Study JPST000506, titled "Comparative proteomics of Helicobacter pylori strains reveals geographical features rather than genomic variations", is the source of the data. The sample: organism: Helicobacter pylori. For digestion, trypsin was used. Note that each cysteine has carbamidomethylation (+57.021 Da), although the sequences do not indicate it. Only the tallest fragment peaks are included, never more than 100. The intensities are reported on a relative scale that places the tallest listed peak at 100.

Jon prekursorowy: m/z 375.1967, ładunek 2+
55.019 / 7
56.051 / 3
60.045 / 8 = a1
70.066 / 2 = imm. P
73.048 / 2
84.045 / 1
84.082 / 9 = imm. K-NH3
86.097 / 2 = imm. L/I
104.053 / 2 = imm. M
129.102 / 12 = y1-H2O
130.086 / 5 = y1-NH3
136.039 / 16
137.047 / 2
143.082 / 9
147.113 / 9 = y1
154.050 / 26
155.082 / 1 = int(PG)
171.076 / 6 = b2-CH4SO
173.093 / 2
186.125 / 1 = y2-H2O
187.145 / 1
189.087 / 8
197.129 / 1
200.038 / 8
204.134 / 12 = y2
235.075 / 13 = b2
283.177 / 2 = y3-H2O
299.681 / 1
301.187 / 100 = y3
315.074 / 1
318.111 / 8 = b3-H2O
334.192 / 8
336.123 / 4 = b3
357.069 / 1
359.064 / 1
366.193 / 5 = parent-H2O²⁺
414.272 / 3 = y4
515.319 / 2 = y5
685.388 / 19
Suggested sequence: SM[+15.9949]TIPGK (99%)
Modifications: oxidation on M2; Molecular formula: C31H56N8O11S; Monoisotopic mass: 748.3789 Da; Explained intensity: 63%; Cleavages seen: 5 of 6; Observed mass: 748.379 Da; Order not fixed by the main ion series: S1-M2